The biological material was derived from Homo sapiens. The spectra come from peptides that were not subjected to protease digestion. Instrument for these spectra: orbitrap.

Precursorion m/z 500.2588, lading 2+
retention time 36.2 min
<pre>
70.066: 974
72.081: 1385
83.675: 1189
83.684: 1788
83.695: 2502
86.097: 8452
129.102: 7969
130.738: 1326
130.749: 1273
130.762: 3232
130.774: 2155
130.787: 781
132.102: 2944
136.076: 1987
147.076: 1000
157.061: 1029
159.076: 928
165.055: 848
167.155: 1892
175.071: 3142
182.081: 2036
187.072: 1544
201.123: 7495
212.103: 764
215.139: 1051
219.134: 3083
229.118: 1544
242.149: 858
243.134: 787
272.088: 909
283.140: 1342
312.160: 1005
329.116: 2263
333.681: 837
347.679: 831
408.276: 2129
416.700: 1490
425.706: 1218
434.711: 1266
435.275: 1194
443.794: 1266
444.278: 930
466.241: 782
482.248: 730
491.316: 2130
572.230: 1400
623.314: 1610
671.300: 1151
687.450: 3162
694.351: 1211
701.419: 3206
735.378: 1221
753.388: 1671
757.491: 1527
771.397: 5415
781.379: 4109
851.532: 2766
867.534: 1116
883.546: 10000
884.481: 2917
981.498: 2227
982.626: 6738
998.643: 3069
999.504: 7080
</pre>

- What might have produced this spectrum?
  DLKEHASSL, 0.99

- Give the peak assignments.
  132.102: y1; 219.134: y2; 771.397: y7; 884.481: y8; 229.118: b2; 623.314: b5; 312.160: b5²⁺; 694.351: b6; 347.679: b6²⁺; 781.379: b7; 434.711: b8²⁺; 753.388: y7-H2O; 425.706: b8-H2O²⁺; 201.123: a2; 999.504: precursor; 466.241: internal KEHA; 86.097: imm L/I